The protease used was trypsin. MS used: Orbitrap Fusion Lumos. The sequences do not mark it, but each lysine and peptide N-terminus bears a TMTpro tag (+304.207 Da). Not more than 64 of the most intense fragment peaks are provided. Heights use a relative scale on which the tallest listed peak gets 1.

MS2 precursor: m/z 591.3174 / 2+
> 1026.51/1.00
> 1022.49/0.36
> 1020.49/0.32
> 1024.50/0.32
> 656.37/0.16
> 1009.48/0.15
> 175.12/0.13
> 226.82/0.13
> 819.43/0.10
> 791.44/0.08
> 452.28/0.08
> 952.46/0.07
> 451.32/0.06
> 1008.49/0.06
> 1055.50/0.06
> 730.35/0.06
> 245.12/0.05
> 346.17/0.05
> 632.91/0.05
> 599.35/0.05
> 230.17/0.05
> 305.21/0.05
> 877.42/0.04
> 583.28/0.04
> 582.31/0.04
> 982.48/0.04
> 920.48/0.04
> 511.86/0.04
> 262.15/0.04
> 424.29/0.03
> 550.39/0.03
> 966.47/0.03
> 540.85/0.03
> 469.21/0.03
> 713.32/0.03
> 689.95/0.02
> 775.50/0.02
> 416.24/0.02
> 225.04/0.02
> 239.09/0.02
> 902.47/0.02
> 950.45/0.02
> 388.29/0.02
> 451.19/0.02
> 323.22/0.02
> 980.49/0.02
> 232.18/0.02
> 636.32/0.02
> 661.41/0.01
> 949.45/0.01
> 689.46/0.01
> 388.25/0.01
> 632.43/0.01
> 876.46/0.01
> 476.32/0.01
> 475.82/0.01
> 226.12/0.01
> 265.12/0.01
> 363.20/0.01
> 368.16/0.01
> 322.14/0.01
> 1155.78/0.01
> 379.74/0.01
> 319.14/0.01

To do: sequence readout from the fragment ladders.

The 2+ precursor ion, m/z 591.3174, has neutral mass 1180.620 Da.

Beginning at water plus a proton (19.018), read the y ions from the C-terminus:
y1 175.12: +156.10 = R
y2 262.15: +87.03 = S
y3 363.20: +101.05 = T
y5 583.28: +220.08 = maybe G + Y; order not shown
y6 730.35: +147.07 = F
Whole peptide (MH+) minus the last y ion: 451.28 = F with the terminal +304.21

b series, read from the N-terminus, beginning at a proton (1.007):
b1 452.28: +451.27 = F with the terminal +304.21
b2 599.35: +147.07 = F
b3 656.37: +57.02 = G
b4 819.43: +163.06 = Y
b5 920.48: +101.05 = T
MH+ less water exceeds the last b ion by 243.14, corresponding to maybe R + S; order not shown

The peptide FFGYTSR is the match, with a theoretical mass of 1180.620 Da.

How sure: high
Fragment annotation: 175.12 y1, 245.12 y2-NH3, 262.15 y2, 305.21 intact tag, 322.14 internal GYT, 346.17 y3-NH3, 363.20 y3, 368.16 internal FGY, 424.29 a1, 452.28 b1, 469.21 internal FGYT, 582.31 p-H2O++, 583.28 y5, 599.35 b2, 656.37 b3, 713.32 y6-NH3, 730.35 y6, 791.44 a4, 819.43 b4, 902.47 b5-H2O, 920.48 b5